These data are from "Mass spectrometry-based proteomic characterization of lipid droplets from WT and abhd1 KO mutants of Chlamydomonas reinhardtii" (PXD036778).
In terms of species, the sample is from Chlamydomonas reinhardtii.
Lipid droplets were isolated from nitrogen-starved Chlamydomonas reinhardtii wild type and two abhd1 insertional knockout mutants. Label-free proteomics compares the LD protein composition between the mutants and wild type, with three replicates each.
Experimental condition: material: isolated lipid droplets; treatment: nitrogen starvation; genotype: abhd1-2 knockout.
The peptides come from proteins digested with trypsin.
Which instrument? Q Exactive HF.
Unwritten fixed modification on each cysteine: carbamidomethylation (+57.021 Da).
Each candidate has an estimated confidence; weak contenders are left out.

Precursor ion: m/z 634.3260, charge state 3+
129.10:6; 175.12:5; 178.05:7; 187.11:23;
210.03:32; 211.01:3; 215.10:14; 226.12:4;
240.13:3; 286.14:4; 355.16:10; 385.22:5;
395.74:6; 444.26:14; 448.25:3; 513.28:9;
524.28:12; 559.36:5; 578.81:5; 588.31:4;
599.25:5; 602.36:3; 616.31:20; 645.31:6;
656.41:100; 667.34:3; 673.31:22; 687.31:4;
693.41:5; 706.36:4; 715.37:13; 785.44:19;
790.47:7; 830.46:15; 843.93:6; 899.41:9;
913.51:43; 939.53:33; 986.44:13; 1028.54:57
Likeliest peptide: N[Deamidated]VASVSADKDQEPALVTR
P(correct): 95%
Close rivals: nothing close
Formula: C79H133N23O31; Error: +1.3 ppm; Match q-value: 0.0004; Source protein: Glycerol-3-phosphate acyltransferase (CHLRE_06g273250v5, H9CTH0); Protein positions: 30-47; Measured neutral mass: 1899.956 Da; Stretches of unproven order: N1-V2, S4-V5, S6-D8, A14-T17
Ions assigned: 175.12: y1, 187.11: a2, 215.10: b2, 286.14: b3, 355.16: b4-18, 448.25: y8-18(2+), 559.36: y5, 578.81: y10(2+), 656.41: y6, 706.36: y13-18(2+), 715.37: y13(2+), 785.44: y7, 843.93: y16(2+), 913.51: y8, 1028.54: y9